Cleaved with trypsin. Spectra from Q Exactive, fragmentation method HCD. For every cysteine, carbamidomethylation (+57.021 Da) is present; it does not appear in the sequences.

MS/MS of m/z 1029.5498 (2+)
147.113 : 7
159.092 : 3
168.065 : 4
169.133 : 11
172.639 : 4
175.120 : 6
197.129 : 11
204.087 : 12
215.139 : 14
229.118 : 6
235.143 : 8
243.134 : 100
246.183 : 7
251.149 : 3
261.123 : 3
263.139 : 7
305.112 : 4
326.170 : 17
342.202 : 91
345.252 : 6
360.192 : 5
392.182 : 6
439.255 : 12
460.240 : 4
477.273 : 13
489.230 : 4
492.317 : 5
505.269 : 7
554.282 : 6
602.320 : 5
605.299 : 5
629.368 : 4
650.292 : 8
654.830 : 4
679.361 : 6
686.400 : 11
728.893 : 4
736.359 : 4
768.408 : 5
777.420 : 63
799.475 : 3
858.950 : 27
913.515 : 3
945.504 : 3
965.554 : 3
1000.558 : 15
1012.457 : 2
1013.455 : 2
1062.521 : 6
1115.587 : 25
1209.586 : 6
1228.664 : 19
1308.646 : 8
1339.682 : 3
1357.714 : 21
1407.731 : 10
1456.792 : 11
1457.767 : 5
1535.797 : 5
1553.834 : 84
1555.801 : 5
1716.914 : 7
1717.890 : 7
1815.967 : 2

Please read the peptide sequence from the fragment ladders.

For the precursor at m/z 1029.5498 in charge state 2+, the neutral mass is 2057.085 Da.

y series, read from the C-terminus, starting from water plus a proton (19.018):
y1 147.113: +128.095 = K
y2 246.183: +99.070 = V
y3 345.252: +99.069 = V
y4 492.317: +147.065 = F
y6 686.400: +194.083 = a gap (could be G + H, in either order)
y7 799.475: +113.075 = L/I
y8 913.515: +114.040 = N
y9 1000.558: +87.043 = S
y10 1115.587: +115.029 = D
y11 1228.664: +113.077 = L/I
y12 1357.714: +129.050 = E
y13 1456.792: +99.078 = V
y14 1553.834: +97.042 = P
y15 1716.914: +163.080 = Y
y16 1815.967: +99.053 = V
Remainder from the last y ion to MH+: 242.13 = a gap (could be E + L/I, or K + N, in either order)

The b series is read from the N-terminus and starts from a proton (1.007):
b2 243.134: +242.127 = a gap (could be E + L/I, or K + N, in either order)
b3 342.202: +99.068 = V
b4 505.269: +163.067 = Y
b5 602.320: +97.051 = P

Reading, N- to C-terminus: (242.127 Da)VYPVELDSNL(194.083 Da)FVVK (unresolved stretches are given as masses). Mass does not tell L from I, so L stands for either.

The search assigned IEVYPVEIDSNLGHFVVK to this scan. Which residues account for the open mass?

- IE: calculated 242.127, observed 242.127
- GH: calculated 194.080, observed 194.083
The peptide's calculated mass is 2057.083 Da.

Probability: 99%
What each peak is: 243.134: b2; 342.202: b3; 1553.834: y14; 777.420: y14++; 858.950: y15++; 1115.587: y10; 1357.714: y12; 1228.664: y11; 326.170: int PVE; 1000.558: y9; 215.139: a2; 477.273: a4; 439.255: int PVEI; 169.133: int PV-CO; 197.129: int PV; 686.400: y6; 1456.792: y13; 235.143: int VY-CO; 147.113: y1; 1716.914: y15; 505.269: b4; 263.139: int VY; 246.183: y2; 554.282: int PVEID; 679.361: y12++; 345.252: y3; 229.118: int EV; 392.182: int EVY; 602.320: b5; 492.317: y4; 768.408: y14-H2O++; 360.192: int VYP; 728.893: y13++; 261.123: int YP; 799.475: y7; 913.515: y8; 1815.967: y16